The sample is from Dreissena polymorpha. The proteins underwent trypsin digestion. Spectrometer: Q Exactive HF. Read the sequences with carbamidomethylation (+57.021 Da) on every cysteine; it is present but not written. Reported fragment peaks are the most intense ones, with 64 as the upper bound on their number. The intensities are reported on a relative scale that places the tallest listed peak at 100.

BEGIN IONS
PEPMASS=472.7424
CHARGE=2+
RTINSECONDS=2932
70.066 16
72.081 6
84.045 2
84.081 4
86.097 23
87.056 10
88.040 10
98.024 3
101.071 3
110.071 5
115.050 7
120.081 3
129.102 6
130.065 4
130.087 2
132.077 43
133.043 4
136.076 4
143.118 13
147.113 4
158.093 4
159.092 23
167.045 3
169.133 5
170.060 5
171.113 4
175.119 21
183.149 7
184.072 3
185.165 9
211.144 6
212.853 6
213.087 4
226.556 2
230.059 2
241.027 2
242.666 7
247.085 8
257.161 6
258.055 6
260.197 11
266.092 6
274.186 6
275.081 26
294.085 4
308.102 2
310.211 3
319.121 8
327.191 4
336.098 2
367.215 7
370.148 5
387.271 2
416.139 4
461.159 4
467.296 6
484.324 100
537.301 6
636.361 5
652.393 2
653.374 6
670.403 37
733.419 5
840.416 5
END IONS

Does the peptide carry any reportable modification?
No, there is none to report.

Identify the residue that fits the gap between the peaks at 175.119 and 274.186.
A gap of 99.067 fits valine (V), residue mass 99.068.

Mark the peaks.
175.119: y1 +R
274.186: y2 +V
387.271: y3 +I
484.324: y4 +P
242.666: y4++
670.403: y5 +W
275.081: b2 +NC
461.159: b3 +W
158.093: y1-NH3
257.161: y2-NH3
467.296: y4-NH3
653.374: y5-NH3
327.191: y5-NH3++
258.055: b2-NH3
87.056: a1
247.085: a2
183.149: int. PI-CO
211.144: int. PI
310.211: int. PIV
70.066: Imm-P
72.081: Imm-V
86.097: Imm-L/I
133.043: Imm-C(cam)
159.092: Imm-W

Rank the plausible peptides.
1) NCWPIVR | 0.99

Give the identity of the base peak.
The m/z 484.324 peak is y4, meaning the last 4 residues (PIVR), charge 1+.